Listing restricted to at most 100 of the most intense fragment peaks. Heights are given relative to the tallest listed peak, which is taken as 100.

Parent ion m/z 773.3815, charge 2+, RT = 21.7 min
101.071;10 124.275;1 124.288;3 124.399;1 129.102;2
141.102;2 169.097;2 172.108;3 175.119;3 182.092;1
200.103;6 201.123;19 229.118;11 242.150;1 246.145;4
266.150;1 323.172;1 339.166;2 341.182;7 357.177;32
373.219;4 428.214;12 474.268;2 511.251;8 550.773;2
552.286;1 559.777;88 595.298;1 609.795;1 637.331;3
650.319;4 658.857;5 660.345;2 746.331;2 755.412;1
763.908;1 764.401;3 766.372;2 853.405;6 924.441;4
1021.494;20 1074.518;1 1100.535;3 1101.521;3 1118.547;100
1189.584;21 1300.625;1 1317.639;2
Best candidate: DIQAPPASEYTPTR
Estimated confidence: 99%
Modifications: none
Theoretical neutral mass: 1544.7471 Da
Backbone bonds with an ion: 11 of 13
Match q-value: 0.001
Taxon: Akkermansia muciniphila
Observed mass: 1544.748 Da
What each peak is: 1118.55 is y(10) | 559.78 is y(10)++ | 357.18 is b(3) | 1189.58 is y(11) | 1021.49 is y(9) | 201.12 is a(2) | 428.21 is b(4) | 229.12 is b(2) | 101.07 is imm. Q | 511.25 is y(9)++ | 200.10 is internal QA | 853.41 is y(7) | 373.22 is y(3) | 924.44 is y(8) | 650.32 is y(12)-H2O++ | 637.33 is y(5) | 1101.52 is y(10)-NH3 | 1100.54 is y(10)-H2O | 175.12 is y(1) | 172.11 is internal QA-CO | 1317.64 is y(12) | 766.37 is y(6) | 169.10 is internal AP | 550.77 is y(10)-H2O++ | 141.10 is internal AP-CO | 474.27 is y(4) | 339.17 is b(3)-H2O | 266.15 is internal APP | 1300.63 is y(12)-NH3 | 595.30 is y(11)++ | 242.15 is internal IQ

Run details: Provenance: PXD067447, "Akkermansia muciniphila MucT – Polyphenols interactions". Organism: Akkermansia muciniphila ATCC BAA-835. Experimental condition: strain: MucT (ATCC BAA-835); material: cells; medium: basal medium; treatment: vehicle control; time: 21 h. Digestion: trypsin. Spectra were acquired by HCD fragmentation; the instrument was Orbitrap Exploris 480.